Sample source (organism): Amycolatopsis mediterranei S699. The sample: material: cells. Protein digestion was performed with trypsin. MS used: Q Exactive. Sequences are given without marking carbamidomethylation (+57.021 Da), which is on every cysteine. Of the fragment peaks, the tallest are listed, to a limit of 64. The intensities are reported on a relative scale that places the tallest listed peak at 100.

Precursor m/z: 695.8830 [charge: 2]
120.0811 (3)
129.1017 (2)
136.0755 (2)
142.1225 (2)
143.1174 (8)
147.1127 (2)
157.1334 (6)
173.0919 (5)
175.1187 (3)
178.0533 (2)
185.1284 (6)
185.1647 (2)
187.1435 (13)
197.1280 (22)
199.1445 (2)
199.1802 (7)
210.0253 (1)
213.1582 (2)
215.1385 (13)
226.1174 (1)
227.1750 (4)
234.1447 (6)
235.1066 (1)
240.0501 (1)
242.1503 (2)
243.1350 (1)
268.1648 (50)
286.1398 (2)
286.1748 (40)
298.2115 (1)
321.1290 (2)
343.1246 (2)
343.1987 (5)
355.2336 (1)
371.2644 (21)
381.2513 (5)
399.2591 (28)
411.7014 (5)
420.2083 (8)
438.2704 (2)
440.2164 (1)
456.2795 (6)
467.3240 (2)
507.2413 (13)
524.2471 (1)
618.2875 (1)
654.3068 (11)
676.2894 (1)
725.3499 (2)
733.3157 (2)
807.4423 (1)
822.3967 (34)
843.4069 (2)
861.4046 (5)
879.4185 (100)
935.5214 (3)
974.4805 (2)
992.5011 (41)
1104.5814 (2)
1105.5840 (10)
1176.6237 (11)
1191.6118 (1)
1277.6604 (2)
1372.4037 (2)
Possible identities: {"ITALIGPAFSGESK": 0.99}
Bonds covered: 12 of 13; Protein: Branched-chain amino acid ABC transporter periplasmic protein (RAM_31480, A0A9R0UBG1); Precursor neutral mass: 1389.751 Da
Marked peaks:
- 120.0811: imm. F
- 129.1017: y1-H2O
- 147.1127: y1
- 157.1334: AL-CO internal
- 173.0919: TA internal
- 185.1284: AL internal
- 187.1435: a2
- 197.1280: b2-H2O
- 199.1802: LI-CO internal
- 215.1385: b2
- 226.1174: GPA internal
- 227.1750: LI internal
- 234.1447: y2
- 235.1066: FS internal
- 268.1648: b3-H2O
- 286.1748: b3
- 298.2115: ALI internal
- 355.2336: ALIG internal
- 371.2644: a4
- 381.2513: b4-H2O
- 399.2591: b4
- 411.7014: y8 2+
- 420.2083: y4
- 440.2164: y9 2+
- 507.2413: y5
- 654.3068: y6
- 725.3499: y7
- 822.3967: y8
- 861.4046: y9-H2O
- 879.4185: y9
- 992.5011: y10
- 1105.5840: y11
- 1176.6237: y12
- 1277.6604: y13